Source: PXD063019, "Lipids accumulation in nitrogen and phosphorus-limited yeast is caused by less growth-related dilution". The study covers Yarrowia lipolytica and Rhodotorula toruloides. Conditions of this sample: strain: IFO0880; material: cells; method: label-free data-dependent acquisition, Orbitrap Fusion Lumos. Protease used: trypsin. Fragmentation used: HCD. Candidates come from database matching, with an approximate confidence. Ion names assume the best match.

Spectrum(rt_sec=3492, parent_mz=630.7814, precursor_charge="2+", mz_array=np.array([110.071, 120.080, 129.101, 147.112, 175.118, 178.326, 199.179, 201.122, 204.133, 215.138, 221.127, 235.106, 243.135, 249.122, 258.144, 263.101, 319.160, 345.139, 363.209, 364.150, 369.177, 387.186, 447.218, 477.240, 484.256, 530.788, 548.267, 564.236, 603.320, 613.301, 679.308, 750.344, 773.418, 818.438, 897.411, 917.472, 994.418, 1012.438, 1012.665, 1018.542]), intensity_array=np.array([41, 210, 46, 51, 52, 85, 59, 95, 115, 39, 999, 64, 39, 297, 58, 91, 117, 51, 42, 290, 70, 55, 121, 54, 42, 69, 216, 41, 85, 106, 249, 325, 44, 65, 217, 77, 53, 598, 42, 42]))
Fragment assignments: y1 +K = 147.11 | y2 +G = 204.13 | y3 +D = 319.16 | y5 +GA = 447.22 | y6 +T = 548.27 | y7 +M = 679.31 | y8 +A = 750.34 | y9 +F = 897.41 | y10 +D = 1012.44 | b2 +TF = 249.12 | b3 +D = 364.15 | y1-H2O = 129.10 | y10-H2O = 994.42 | a2 = 221.13 | int FD-CO = 235.11 | int FD = 263.10 | int TGAD = 345.14 | Imm-F = 120.08
Best candidate: TFDFAMTGADGK
Conf.: 99%
Molecular formula: C55H81N13O19S
Calculated monoisotopic mass: 1259.5492 Da
Share of listed intensity explained: 76%
Cleavages seen: 9 of 11
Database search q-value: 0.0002
Measured neutral mass: 1259.548 Da
Stretches of unproven order: T1-F2, G8-A9